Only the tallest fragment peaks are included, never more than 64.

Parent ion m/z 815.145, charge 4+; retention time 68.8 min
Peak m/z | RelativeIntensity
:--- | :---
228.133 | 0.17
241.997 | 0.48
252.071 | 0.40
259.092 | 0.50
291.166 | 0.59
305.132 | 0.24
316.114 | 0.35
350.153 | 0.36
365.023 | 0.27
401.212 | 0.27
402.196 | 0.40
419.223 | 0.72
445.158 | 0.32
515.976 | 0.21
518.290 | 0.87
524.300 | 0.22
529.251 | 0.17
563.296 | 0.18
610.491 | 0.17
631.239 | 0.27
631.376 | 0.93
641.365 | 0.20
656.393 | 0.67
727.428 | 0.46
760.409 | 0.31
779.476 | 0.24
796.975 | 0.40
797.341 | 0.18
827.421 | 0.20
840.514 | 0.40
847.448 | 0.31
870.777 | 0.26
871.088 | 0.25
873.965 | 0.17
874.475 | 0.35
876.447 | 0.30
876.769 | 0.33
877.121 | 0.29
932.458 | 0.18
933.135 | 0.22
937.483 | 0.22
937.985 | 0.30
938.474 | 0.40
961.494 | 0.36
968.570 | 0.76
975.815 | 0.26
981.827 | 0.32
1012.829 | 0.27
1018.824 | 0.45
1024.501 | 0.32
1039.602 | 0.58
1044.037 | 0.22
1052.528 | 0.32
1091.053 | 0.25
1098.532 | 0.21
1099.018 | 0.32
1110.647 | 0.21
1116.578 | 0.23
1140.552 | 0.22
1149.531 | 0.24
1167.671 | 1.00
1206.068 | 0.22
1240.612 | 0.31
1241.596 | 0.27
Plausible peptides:
#1 DAEEWFFTKTEELNREVATNSELVQSGK (99%)
Mods: none
Chemical formula: C142H217N37O51
Calculated mass: 3256.5524 Da
Explained intensity: 43%
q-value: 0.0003
Measured neutral mass: 3256.551 Da
Matched peaks:
228.133 → internal LN
259.092 → internal EE
291.166 → y(3)
316.114 → b(3)
401.212 → y(4)-H2O
402.196 → y(4)-NH3
419.223 → y(4)
445.158 → b(4)
518.290 → y(5)
631.239 → b(5)
631.376 → y(6)
760.409 → y(7)
827.421 → y(22)^3+
847.448 → y(8)
876.447 → y(23)^3+
937.483 → y(17)^2+
937.985 → y(17)^2+ isotope
938.474 → y(24)^3+
961.494 → y(9)
1018.824 → b(26)^3+
1024.501 → y(26)^3+
1052.528 → y(19)^2+
1098.532 → b(18)^2+
1116.578 → y(20)^2+
1206.068 → b(20)^2+

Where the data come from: Species sampled: Arabidopsis thaliana. Proteolytic enzyme: trypsin. Instrument: Q Exactive; fragmentation: HCD.